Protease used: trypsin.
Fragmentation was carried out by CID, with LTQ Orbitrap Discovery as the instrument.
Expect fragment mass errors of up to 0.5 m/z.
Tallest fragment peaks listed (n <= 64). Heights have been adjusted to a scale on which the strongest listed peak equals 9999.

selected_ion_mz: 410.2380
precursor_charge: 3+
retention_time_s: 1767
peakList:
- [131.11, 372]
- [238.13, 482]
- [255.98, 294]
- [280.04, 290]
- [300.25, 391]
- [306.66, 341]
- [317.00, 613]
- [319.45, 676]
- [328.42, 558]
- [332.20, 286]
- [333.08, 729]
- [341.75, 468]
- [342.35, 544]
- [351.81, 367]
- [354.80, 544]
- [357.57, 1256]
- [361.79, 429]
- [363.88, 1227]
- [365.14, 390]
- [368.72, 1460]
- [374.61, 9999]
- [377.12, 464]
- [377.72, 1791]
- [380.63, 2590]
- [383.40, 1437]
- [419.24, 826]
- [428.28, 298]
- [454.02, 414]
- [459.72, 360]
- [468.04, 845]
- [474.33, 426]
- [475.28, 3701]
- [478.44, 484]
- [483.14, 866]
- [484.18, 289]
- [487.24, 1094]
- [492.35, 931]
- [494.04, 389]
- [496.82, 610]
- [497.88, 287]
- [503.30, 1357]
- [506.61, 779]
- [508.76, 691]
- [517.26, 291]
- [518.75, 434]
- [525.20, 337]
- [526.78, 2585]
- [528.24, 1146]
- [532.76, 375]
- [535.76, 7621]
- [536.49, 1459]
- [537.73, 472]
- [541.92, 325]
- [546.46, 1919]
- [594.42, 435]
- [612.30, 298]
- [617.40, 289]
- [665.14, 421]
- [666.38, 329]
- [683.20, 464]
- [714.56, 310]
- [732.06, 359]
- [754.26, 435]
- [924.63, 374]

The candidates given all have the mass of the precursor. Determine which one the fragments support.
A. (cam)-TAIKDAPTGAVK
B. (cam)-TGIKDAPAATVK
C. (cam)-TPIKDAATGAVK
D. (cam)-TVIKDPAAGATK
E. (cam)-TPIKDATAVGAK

C fits best.

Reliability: high
Fragment annotation:
- b2, 255.98
- y3, 317.00
- y11+++ or y8-H2O++, 357.57
- b7-H2O++, 368.72
- b7++, 377.72
- b8-H2O++, 419.24
- b8++, 428.28
- y5, 475.28
- b10-H2O++, 483.14
- y10++, 487.24
- b10++, 492.35
- y11-H2O++, 526.78
- y6-H2O, 528.24
- y11++, 535.76
- b11++, 541.92
- y6, 546.46
- b5, 612.30
- y7, 617.40
- b6, 683.20
- b7, 754.26